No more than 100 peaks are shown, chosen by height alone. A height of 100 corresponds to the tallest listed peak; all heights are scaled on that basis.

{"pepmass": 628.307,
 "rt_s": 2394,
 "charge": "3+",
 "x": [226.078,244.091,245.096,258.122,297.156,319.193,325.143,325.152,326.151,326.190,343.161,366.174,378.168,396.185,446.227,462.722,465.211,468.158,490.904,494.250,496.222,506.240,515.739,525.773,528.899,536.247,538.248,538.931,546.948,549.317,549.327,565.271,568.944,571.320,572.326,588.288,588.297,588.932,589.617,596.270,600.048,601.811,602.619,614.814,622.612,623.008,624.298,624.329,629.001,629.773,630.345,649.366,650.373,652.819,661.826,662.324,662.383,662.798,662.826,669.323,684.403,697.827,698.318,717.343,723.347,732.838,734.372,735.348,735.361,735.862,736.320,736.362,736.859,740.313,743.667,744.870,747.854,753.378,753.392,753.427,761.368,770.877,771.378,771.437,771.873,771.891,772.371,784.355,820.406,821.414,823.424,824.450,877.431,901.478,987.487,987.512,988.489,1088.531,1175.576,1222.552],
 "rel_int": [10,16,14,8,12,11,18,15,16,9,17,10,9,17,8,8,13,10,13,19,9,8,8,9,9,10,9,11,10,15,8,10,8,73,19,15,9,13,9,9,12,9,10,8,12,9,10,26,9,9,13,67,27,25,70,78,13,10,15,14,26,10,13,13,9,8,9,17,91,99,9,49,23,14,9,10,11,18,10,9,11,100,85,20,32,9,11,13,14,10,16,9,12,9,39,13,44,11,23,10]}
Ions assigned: 319.193 = y3; 624.329 = y6; 753.378 = y7; 987.487 = y9; 494.250 = y9²⁺; 1088.531 = y10; 1175.576 = y11; 588.288 = y11²⁺; 661.826 = y12²⁺; 735.361 = y13²⁺; 770.877 = y14²⁺; 820.406 = y15²⁺; 877.431 = y16²⁺; 244.091 = b2; 343.161 = b3; 652.819 = y12-H2O²⁺; 226.078 = b2-H2O; 325.152 = b3-H2O; 396.185 = b4-H2O; 465.211 = int. TPHE; 662.324 = y12²⁺ M+1; 662.826 = y12²⁺ M+2; 735.862 = y13²⁺ M+1; 736.362 = y13²⁺ M+2; 736.859 = y13²⁺ M+3; 771.378 = y14²⁺ M+1; 771.873 = y14²⁺ M+2; 772.371 = y14²⁺ M+3; 988.489 = y9 M+1
Peptide: ENVAFFSTPHEAAYATK
Chance of being right: 99%
Runners-up: none close
Modified residues: none
Chemical formula: C86H123N21O27
Monoisotopic mass: 1881.8897 Da
Explained intensity: 52%
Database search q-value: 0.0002
Organism: Candidatus Lokiarchaeum
Neutral mass: 1881.899 Da
Residues the ladder does not order: P9-H10, A12-Y14, A15-K17

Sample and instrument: The material is from Candidatus Lokiarchaeum ossiferum. Sample conditions: material: formaldehyde-crosslinked cell lysate; treatment: IgG beads (control); extract: immunoprecipitation, on-bead digest. Enzyme used for proteolysis: trypsin. Analysis was carried out on timsTOF HT.